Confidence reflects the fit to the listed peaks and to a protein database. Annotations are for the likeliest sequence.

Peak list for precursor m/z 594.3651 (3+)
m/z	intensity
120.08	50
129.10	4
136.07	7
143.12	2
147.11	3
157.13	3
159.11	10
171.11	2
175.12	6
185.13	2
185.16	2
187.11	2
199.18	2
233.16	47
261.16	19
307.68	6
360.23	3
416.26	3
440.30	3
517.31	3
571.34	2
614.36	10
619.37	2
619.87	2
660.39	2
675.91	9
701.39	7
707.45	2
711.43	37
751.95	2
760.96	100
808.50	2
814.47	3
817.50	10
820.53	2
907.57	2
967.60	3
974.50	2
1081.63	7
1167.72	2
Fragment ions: 120.08 is immonium F, 143.12 is internal-VA-CO, 157.13 is internal-AL-CO, 171.11 is internal-VA, 175.12 is y1, 185.13 is internal-AL, 233.16 is a2, 261.16 is b2, 307.68 is y6++, 360.23 is b3, 416.26 is y4, 440.30 is internal-VALR, 517.31 is y5, 614.36 is y6, 619.37 is y12++, 619.87 is y12++ isotope, 675.91 is y13++, 701.39 is y7, 711.43 is y14++, 751.95 is y15-H2O++, 760.96 is y15++, 808.50 is y16-H2O++, 814.47 is y8, 817.50 is y16++, 967.60 is b9, 1081.63 is y11, 1167.72 is b11
Call: FLVALRPGIISPTVAAR [very high]
Chemical formula: C83H141N23O20 | Monoisotopic mass: 1780.0723 Da | Mass error: +0.6 ppm | Matched intensity: 89% | Backbone bonds with an ion: 12 of 16 | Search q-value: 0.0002 | Observed mass: 1780.073 Da | Order taken from the database: P7-I9, V14-A16

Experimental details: Proteins were digested with trypsin. Acquisition details: instrument Orbitrap Exploris 480, fragmentation HCD.